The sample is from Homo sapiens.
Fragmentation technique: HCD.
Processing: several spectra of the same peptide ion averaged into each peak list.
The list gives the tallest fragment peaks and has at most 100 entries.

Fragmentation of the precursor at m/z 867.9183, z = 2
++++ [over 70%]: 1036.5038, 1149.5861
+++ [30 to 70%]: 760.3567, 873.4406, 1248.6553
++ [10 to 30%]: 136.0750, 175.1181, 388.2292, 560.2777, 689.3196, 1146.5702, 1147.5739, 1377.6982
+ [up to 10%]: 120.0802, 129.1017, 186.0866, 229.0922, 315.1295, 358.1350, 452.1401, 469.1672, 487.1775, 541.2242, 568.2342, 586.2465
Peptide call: GDGQEVLYLAEGDNVR, probability 99%
Modifications: none; Intensity explained: 89%; Source protein: V-set and immunoglobulin domain-containing protein 8 (VSIG8, P0DPA2); Position in protein: 26-41; Protein's organism: Homo sapiens; Order not fixed by the main ion series: G1-Q4, G12-D13, N14-V15
Fragment ions:
- 1149.59: y10
- 1036.50: y9
- 873.44: y8
- 760.36: y7
- 1248.66: y11
- 560.28: y5
- 1377.70: y12
- 388.23: y3
- 689.32: y6
- 175.12: y1
- 136.08: Y immonium
- 487.18: b5
- 186.09: internal-GQ
- 586.25: b6
- 568.23: b6-18
- 358.14: b4
- 469.17: b5-18
- 315.13: internal-GQE